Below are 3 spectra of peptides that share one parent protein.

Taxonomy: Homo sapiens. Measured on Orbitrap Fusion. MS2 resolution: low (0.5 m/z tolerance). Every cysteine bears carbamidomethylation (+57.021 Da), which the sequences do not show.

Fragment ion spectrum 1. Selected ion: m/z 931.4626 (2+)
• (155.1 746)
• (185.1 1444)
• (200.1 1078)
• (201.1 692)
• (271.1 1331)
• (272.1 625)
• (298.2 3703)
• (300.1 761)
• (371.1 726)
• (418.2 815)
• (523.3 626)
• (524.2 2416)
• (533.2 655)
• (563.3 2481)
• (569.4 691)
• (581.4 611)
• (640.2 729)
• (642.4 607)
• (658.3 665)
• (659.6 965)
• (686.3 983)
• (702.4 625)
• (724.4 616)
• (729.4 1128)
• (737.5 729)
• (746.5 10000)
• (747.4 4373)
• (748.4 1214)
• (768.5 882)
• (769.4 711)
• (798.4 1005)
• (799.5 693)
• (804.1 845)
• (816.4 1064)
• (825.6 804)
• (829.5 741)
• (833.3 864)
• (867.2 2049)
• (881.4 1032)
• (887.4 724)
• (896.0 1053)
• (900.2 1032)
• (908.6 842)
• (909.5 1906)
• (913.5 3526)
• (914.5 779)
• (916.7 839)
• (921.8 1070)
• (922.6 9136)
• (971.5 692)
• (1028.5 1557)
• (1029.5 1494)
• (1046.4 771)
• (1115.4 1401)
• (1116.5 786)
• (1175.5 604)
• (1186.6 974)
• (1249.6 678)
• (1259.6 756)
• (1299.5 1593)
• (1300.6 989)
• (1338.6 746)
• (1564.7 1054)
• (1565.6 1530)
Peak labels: {"185.1": "y1 +R(+10)", "298.2": "y2 +L", "524.2": "y4 +PE", "747.4": "y6 +GR(+10)", "1046.4": "y9 +PSD", "659.6": "y12 2+ +LGT", "746.5": "y14 2+ +SS", "804.1": "y15 2+ +D", "896.0": "y17 2+ +PS", "371.1": "b4", "658.3": "b7 +SSL", "816.4": "b9 +GT", "913.5": "b10 +P", "1115.4": "b12 +SD", "1338.6": "b14 +GR(+10)", "1564.7": "b16 +PE", "729.4": "y6-H2O", "1028.5": "y9-H2O", "1186.6": "y11-H2O", "737.5": "y14-H2O 2+", "640.2": "b7-H2O", "798.4": "b9-H2O", "922.6": "parent-H2O 2+", "748.4": "y6 isotope", "914.5": "b10 isotope", "1116.5": "b12 isotope"}
First choice: APSDSSLGTPSDGR(+10)PELR(+10)
Confidence: firm

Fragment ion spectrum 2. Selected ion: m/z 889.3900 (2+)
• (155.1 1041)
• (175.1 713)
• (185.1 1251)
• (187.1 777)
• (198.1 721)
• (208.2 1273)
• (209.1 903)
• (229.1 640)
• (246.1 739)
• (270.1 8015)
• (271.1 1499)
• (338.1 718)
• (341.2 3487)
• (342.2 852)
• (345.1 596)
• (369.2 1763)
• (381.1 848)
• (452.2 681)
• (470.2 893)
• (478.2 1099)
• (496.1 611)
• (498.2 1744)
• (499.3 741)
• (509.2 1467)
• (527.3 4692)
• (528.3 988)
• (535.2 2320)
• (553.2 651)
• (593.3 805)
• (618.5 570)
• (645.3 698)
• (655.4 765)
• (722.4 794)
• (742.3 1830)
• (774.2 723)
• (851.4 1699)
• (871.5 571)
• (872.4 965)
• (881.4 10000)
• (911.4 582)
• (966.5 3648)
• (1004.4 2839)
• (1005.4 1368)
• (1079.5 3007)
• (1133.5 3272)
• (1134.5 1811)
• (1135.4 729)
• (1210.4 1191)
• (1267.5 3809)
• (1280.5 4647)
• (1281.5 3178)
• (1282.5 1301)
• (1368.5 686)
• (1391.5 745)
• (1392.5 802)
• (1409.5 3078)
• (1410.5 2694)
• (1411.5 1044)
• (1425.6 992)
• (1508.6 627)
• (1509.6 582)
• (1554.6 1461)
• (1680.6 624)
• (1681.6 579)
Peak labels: {"185.1": "y1 +R(+10)", "527.3": "y4 +PMN", "655.4": "y5 +Q", "742.3": "y6 +S", "1004.4": "y8 +DF", "1133.5": "y9 +E", "1280.5": "y10 +F", "1409.5": "y11 +E", "1508.6": "y12 +V", "1680.6": "y14 +GD", "155.1": "b2 +PG", "270.1": "b3 +D", "369.2": "b4 +V", "498.2": "b5 +E", "645.3": "b6 +F", "774.2": "b7 +E", "509.2": "y4-H2O", "872.4": "y7-NH3", "1391.5": "y11-H2O", "1392.5": "y11-NH3", "341.2": "a4", "470.2": "a5", "499.3": "b5 isotope", "528.3": "y4 isotope", "1005.4": "y8 isotope", "1134.5": "y9 isotope", "1281.5": "y10 isotope", "1410.5": "y11 isotope", "1509.6": "y12 isotope", "1681.6": "y14 isotope"}
First choice: PGDVEFEDFSQPMNR(+10)
Confidence: firm

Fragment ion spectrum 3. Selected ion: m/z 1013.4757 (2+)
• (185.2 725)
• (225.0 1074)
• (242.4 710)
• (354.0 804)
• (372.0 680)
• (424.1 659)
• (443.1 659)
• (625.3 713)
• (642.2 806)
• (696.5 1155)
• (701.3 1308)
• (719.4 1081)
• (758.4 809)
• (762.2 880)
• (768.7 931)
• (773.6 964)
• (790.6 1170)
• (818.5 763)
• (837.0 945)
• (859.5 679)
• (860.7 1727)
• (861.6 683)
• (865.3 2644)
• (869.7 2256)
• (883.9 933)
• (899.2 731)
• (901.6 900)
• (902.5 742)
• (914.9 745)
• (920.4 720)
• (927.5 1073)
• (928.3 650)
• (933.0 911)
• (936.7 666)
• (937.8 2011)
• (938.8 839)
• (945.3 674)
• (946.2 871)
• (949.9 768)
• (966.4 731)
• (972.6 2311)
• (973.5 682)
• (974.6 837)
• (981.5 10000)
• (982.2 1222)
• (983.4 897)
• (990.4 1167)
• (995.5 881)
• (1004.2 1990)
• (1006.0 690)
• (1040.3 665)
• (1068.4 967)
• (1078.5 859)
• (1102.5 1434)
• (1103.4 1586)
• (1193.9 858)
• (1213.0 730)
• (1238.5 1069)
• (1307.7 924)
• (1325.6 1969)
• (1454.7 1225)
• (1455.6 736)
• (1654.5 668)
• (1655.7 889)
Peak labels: {"185.2": "y1 +R(+10)", "625.3": "y5", "696.5": "y6 +A", "859.5": "y7 +Y", "1102.5": "y9 +NE", "1238.5": "y10 +K(+8)", "1325.6": "y11 +S", "1454.7": "y12 +E", "901.6": "y15 2+ +M(ox)AE", "225.0": "b2 +SH", "372.0": "b3 +M(ox)", "443.1": "b4 +A", "701.3": "b6 +EE", "1307.7": "y11-H2O", "354.0": "b3-H2O"}
First choice: SHM(ox)AEESK(+8)NEYAAQLQR(+10)
Confidence: firm

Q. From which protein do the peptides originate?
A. Cdc42-interacting protein 4 (TRIP10, Q15642).

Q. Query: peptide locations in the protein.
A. SHMAEESKNEYAAQLQR (180-196), PGDVEFEDFSQPMNR (279-293), APSDSSLGTPSDGRPELR (294-311).

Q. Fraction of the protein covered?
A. Coverage 8% (50/601 residues).